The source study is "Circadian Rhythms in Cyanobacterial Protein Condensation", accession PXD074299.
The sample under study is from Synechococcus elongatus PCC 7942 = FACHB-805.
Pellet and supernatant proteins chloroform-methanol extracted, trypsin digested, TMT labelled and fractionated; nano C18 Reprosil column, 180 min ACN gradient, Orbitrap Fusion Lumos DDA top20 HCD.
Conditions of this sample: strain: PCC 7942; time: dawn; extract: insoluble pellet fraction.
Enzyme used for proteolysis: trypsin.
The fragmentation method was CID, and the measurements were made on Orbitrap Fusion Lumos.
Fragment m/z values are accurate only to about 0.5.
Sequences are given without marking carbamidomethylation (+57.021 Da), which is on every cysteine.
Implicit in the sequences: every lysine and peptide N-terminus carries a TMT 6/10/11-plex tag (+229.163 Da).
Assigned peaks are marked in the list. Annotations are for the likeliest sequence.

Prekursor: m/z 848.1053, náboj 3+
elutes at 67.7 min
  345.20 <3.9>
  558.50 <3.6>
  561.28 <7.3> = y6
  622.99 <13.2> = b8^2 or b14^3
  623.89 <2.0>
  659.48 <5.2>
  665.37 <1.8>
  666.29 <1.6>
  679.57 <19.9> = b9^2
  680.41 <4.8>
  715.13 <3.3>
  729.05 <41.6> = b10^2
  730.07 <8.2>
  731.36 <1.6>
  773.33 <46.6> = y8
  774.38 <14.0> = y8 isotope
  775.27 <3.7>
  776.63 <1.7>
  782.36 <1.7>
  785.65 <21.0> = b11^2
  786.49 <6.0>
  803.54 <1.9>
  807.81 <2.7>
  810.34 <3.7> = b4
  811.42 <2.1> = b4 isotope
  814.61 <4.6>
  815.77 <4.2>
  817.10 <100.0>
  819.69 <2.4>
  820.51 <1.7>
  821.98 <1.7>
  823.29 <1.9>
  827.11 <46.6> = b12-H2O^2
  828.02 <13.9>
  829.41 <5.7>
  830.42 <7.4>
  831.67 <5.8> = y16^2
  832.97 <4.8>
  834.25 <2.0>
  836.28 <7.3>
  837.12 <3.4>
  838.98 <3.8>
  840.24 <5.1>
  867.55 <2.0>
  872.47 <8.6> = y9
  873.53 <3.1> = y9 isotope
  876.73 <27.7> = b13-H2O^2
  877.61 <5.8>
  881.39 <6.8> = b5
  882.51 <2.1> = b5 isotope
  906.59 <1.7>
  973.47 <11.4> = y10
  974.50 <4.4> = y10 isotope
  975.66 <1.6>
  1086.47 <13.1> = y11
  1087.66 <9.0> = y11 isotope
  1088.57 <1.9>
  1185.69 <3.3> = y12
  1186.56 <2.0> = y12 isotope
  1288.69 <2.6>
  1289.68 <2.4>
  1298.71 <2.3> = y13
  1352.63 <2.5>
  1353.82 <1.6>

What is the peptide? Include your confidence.
QWHEAPHELVLTVPDGQGGSR (almost certain, 99%)

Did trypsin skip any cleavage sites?
Zero missed sites.

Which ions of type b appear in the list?
b4, b5, b9, b10 and b11.